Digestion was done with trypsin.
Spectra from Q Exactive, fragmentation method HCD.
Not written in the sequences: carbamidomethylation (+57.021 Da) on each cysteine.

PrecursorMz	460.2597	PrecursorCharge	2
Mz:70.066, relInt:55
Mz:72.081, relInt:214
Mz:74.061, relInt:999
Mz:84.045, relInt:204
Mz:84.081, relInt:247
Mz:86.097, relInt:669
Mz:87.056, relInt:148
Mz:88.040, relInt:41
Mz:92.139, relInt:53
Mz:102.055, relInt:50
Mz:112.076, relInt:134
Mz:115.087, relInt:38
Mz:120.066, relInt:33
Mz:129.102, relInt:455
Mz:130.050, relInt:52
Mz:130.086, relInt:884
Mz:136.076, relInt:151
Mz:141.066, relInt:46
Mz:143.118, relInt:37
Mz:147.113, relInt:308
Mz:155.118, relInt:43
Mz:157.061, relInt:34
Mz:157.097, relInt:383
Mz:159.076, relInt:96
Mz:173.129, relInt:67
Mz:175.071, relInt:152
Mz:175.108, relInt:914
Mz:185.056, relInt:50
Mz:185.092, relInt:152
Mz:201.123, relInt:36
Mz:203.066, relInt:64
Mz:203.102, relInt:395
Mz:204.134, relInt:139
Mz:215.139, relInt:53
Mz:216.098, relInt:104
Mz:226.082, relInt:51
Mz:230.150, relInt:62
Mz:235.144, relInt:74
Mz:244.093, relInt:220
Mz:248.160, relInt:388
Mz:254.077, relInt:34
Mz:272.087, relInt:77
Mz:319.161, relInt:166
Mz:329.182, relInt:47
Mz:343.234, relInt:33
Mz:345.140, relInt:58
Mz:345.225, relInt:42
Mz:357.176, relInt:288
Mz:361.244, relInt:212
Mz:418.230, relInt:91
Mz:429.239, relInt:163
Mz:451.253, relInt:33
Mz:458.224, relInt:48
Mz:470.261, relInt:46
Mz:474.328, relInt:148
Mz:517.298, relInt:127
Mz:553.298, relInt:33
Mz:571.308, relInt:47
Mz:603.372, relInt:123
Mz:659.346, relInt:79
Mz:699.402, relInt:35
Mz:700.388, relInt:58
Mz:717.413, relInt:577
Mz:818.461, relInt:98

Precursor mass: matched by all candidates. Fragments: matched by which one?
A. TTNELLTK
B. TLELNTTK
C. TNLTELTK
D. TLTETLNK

A, TTNELLTK.

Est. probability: 0.99
Peaks accounted for:
- 147.11: y1
- 248.16: y2
- 361.24: y3
- 474.33: y4
- 603.37: y5
- 717.41: y6
- 818.46: y7
- 203.10: b2
- 129.10: y1-H2O
- 130.09: y1-NH3
- 230.15: y2-H2O
- 343.23: y3-H2O
- 699.40: y6-H2O
- 700.39: y6-NH3
- 185.09: b2-H2O
- 74.06: a1
- 175.11: a2
- 451.25: parent-H2O²⁺
- 215.14: LT internal
- 216.10: TN internal
- 226.08: NE-H2O internal
- 244.09: NE internal
- 345.14: TNE internal
- 357.18: NEL internal
- 458.22: TNEL internal
- 470.26: NELL internal
- 84.05: imm. E-H2O
- 84.08: imm. K-NH3
- 86.10: imm. L/I
- 87.06: imm. N
- 102.06: imm. E